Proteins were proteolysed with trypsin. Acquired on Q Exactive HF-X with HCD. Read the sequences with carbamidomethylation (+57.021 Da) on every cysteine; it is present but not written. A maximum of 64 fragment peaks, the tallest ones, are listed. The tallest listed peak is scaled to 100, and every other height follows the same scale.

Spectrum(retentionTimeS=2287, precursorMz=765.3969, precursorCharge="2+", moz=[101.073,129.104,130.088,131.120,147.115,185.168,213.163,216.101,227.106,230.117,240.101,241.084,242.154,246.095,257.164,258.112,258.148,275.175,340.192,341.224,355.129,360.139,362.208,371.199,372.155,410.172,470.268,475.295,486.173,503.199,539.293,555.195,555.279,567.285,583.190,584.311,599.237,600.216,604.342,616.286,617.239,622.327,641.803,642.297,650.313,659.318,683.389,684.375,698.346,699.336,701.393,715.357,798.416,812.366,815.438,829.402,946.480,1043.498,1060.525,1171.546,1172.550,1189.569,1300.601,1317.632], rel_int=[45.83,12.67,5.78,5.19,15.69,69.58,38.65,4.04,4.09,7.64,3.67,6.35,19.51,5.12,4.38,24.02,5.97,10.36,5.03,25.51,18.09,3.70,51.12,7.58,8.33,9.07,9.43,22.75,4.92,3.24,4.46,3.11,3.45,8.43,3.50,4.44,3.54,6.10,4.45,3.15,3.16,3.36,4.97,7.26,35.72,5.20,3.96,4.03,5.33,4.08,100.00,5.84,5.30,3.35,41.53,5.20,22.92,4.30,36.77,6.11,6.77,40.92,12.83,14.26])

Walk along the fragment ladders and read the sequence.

The precursor appears at m/z 765.3969 with charge 2+; its neutral mass is 1528.779 Da.

y-ion series, C-terminus onward, starting at 19.018 (water plus a proton):
y1 147.115: +128.097 = K
y2 275.175: +128.060 = Q
y3 362.208: +87.033 = S
y4 475.295: +113.087 = L/I
y5 604.342: +129.047 = E
y6 701.393: +97.051 = P
y7 815.438: +114.045 = N
y8 946.480: +131.042 = M
y9 1060.525: +114.045 = N
y10 1189.569: +129.044 = E
y11 1317.632: +128.063 = Q
From the end of the y ladder to the whole peptide (MH+): 212.15 = a gap, perhaps L/I + V

b series, N-terminal end first, starting from the mass of a proton (1.007):
b2 213.163: +212.156 = a gap, perhaps L/I + V
b3 341.224: +128.061 = Q
b4 470.268: +129.044 = E
b5 584.311: +114.043 = N
b6 715.357: +131.046 = M
b7 829.402: +114.045 = N

Sequence with mass gaps: <212.156>QENMNPELSQK. L stands for leucine or isoleucine, which have the same mass.

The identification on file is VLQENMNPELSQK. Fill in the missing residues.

- VL: calculated 212.152, observed 212.156
The peptide's calculated mass is 1528.756 Da.

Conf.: very high
Labelled peaks: 101.073 (Imm-Q), 129.104 (y1-H2O+), 130.088 (y1-NH3+), 147.115 (y1+), 185.168 (a2+), 213.163 (b2+), 216.101 (int. SQ), 227.106 (int. PE), 230.117 (int. QE-CO), 240.101 (int. QE-H2O), 242.154 (int. LQ), 246.095 (int. NM), 257.164 (y2-H2O+), 258.112 (int. QE), 258.148 (y2-NH3+), 275.175 (y2+), 340.192 (int. PEL), 341.224 (b3+), 360.139 (int. NMN), 362.208 (y3+), 371.199 (int. LQE), 372.155 (int. QEN), 470.268 (b4+), 475.295 (y4+), 503.199 (int. QENM), 567.285 (b5-NH3+), 584.311 (b5+), 604.342 (y5+), 650.313 (y11-H2O++), 659.318 (y11++), 683.389 (y6-H2O+), 701.393 (y6+), 715.357 (b6+), 798.416 (y7-NH3+), 812.366 (b7-NH3+), 815.438 (y7+), 829.402 (b7+), 946.480 (y8+), 1043.498 (y9-NH3+), 1060.525 (y9+), 1172.550 (y10-NH3+), 1189.569 (y10+), 1300.601 (y11-NH3+), 1317.632 (y11+)